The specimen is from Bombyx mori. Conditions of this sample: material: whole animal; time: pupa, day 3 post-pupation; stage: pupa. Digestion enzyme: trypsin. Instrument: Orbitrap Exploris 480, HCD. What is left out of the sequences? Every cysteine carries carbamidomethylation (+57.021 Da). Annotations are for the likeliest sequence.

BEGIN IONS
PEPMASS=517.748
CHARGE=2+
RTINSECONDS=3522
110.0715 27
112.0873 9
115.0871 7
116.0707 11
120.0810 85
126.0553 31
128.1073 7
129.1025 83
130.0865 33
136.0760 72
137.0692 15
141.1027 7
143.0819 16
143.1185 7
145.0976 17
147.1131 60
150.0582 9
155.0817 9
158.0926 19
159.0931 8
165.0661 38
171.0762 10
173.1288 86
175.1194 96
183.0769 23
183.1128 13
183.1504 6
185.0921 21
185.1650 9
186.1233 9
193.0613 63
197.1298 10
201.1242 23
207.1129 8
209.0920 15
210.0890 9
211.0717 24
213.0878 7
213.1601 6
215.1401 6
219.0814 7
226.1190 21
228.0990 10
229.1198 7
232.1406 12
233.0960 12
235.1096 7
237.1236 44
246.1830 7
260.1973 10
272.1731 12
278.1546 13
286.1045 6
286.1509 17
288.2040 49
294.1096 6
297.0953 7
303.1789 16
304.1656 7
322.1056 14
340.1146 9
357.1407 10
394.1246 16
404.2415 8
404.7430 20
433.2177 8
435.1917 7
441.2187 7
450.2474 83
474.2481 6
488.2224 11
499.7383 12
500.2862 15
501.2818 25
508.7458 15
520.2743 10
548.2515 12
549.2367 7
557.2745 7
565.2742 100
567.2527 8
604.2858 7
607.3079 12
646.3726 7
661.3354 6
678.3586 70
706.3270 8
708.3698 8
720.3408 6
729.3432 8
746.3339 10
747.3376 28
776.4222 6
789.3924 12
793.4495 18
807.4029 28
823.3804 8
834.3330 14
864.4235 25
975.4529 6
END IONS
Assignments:
175.1194,y1
303.1789,y2
450.2474,y3
565.2742,y4
678.3586,y5
807.4029,y6
864.4235,y7
171.0762,b1
228.0990,b2
357.1407,b3
158.0926,y1-NH3
286.1509,y2-NH3
433.2177,y3-NH3
548.2515,y4-NH3
661.3354,y5-NH3
789.3924,y6-H2O
210.0890,b2-H2O
211.0717,b2-NH3
340.1146,b3-NH3
143.0819,a1
508.7458,parent-H2O++
112.0873,immonium R-NH3
120.0810,immonium F
Likeliest peptide: (ac)-QGELDFQR
Probability correct: 0.85
Not ruled out: -
Calculated monoisotopic mass: 1033.4829 Da
Share of listed intensity explained: 35%
Bonds covered: 7 of 7
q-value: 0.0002
Residues whose order the peaks leave open: none